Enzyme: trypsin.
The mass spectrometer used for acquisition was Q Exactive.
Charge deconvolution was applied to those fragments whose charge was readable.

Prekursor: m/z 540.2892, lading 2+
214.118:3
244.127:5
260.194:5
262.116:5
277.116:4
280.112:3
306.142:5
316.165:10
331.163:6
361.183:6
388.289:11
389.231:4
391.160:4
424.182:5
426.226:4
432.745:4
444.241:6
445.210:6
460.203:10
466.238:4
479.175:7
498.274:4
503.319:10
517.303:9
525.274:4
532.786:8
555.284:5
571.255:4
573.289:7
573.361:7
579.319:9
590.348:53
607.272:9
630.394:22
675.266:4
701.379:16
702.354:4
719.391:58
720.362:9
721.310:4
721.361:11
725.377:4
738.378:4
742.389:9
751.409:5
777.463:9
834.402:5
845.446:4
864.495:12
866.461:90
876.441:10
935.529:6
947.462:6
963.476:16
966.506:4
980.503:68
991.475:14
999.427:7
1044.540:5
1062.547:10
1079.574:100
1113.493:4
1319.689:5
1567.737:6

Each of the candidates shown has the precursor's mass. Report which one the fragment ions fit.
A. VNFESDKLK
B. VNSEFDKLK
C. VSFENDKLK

The peptide is VNFESDKLK (A).

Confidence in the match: very high, 99%
Identified fragments: b2 = 214.12, DK internal = 244.13, y2 = 260.19, NF internal = 262.12, FE internal = 277.12, b3 = 361.18, y3 = 388.29, NFE internal = 391.16, SDKL internal = 444.24, ESDK internal = 460.20, FESD internal = 479.18, y4 = 503.32, y5 = 590.35, b6-NH3 = 675.27, y6-H2O = 701.38, y6-NH3 = 702.35, y6 = 719.39, y7 = 866.46, y8-NH3 = 963.48, y8 = 980.50, precursor = 1079.57